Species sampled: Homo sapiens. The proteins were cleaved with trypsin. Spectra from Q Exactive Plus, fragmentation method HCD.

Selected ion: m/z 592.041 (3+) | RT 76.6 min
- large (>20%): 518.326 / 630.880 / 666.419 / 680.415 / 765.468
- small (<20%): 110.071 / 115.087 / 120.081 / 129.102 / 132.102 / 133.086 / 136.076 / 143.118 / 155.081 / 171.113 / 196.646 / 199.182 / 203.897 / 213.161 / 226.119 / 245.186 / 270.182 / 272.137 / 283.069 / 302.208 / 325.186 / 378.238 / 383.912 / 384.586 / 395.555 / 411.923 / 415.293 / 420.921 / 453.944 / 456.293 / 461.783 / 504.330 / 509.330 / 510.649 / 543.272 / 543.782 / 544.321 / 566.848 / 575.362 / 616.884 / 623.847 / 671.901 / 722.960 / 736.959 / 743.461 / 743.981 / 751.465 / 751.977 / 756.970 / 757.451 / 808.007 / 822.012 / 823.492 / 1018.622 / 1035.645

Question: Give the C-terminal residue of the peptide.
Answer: Leucine or isoleucine (L/I)

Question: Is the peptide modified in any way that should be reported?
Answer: Modifications to report: none.

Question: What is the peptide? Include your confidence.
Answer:
1) RRPLSQLALPQVLGLI [99%]

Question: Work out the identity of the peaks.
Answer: y1 at 132.102 | internal LG-CO at 143.118 | internal LG at 171.113 | internal VL at 213.161 | internal PQ at 226.119 | y2 at 245.186 | internal VLG at 270.182 | y3 at 302.208 | internal PQV at 325.186 | y4 at 415.293 | b8^2 at 461.783 | b9^2 at 518.326 | b10^2 at 566.848 | b11^2 at 630.880 | b12-NH3^2 at 671.901 | b12^2 at 680.415 | b13^2 at 736.959 | b14^2 at 765.468 | b15^2 at 822.012 | b9-NH3 at 1018.622 | b9 at 1035.645

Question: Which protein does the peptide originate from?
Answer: Josephin-2 (JOSD2, Q8TAC2), residues 90 to 105.

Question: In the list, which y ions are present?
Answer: y1, y2, y3 and y4.

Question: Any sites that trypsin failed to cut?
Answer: Missed cleavages: 1; C-terminal to R1.